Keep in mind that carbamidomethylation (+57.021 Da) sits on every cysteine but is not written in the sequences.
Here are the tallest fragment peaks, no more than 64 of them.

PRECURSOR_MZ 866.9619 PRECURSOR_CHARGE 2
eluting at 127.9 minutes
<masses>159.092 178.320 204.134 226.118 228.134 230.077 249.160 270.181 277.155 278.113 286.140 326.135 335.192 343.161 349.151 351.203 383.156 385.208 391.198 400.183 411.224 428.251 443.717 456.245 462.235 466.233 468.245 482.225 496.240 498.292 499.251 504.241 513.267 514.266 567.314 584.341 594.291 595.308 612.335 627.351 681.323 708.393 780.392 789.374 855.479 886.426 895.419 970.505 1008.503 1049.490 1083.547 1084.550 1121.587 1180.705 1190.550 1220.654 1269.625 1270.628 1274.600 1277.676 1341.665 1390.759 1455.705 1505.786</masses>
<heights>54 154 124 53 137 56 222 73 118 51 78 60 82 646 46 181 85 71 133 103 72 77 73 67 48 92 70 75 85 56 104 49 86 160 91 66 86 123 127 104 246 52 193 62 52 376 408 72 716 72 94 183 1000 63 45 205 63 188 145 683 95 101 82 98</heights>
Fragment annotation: 335.192 is y3 +STK, 466.233 is y4 +M, 594.291 is y5 +Q, 681.323 is y6 +S, 780.392 is y7 +V, 895.419 is y8 +D, 1008.503 is y9 +I, 1121.587 is y10 +I, 1220.654 is y11 +V, 1277.676 is y12 +G, 1390.759 is y13 +L, 1505.786 is y14 +D, 228.134 is b2 +LN, 343.161 is b3 +D, 456.245 is b4 +L, 513.267 is b5 +G, 612.335 is b6 +V, 326.135 is b3-17, 496.240 is b5-17, 595.308 is b6-17, 708.393 is b7-17, 428.251 is a4, 584.341 is a6, 230.077 is ND internal, 270.181 is LGV internal, 286.140 is DLG internal, 385.208 is DLGV internal, 400.183 is NDLG internal
Interpretation: LNDLGVIIDVSQMSTK
Confidence: 99%
Theoretical neutral mass: 1731.9077 Da
Error: +0.9 ppm
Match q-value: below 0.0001
Precursor neutral mass: 1731.909 Da
Stretches of unproven order: L1-N2, S14-K16
Likely interfering peptide: LYNAWNDNILYFGK/2 at m/z 865.93, with 204.134 is y2, 277.155 is b2, 351.203 is y3, 391.198 is b3, 462.235 is b4, 514.266 is y4, 627.351 is y5, 1083.547 is y9, 1269.625 is y10

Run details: The sample: organism: Homo sapiens; method: Orbitrap Fusion Lumos, trypsin digest, EThcD. Proteins were proteolysed with trypsin. Which fragmentation method? HCD.